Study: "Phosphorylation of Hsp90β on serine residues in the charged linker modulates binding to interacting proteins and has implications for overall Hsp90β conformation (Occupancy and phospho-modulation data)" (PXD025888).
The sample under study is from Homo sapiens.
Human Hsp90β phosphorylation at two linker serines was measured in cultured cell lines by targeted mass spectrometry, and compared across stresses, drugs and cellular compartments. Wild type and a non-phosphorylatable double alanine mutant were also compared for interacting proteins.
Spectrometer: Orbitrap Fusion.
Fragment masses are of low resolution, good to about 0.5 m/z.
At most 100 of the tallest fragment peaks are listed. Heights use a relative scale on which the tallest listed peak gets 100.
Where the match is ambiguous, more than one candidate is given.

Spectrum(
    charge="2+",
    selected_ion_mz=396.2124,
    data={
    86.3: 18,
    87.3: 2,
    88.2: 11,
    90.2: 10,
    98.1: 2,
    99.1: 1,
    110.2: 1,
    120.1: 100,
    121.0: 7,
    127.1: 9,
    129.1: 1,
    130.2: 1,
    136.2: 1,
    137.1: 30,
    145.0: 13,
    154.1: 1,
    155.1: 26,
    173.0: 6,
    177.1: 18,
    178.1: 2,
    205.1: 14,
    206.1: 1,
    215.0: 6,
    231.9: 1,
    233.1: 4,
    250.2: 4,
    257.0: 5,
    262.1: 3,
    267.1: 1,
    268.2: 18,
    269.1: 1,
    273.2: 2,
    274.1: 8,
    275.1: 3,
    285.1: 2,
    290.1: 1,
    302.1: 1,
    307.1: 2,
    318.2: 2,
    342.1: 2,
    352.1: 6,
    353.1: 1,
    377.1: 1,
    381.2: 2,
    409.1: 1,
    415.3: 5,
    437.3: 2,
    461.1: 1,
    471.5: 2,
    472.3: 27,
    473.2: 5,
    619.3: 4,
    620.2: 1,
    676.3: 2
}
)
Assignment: DGFGFIK[Label:13C(6)15N(2)]
Reliability: secure
Other candidates: n/a
PTMs: a heavy SILAC label on K7
Molecular formula: C32[13C]6H54N6[15N]2O10
Calculated monoisotopic mass: 790.4105 Da
Precursor error: -0.3 ppm
Explained intensity: 58%
Protein: Cold shock domain-containing protein E1 (CSDE1, O75534)
Position in protein: 358-364
Protein's organism: Homo sapiens
What each peak is: 155.1: y1 | 268.2: y2 | 415.3: y3 | 472.3: y4 | 173.0: b2 | 137.1: y1-18 | 250.2: y2-18 | 145.0: a2 | 120.1: immonium F | 473.2: y4 iso1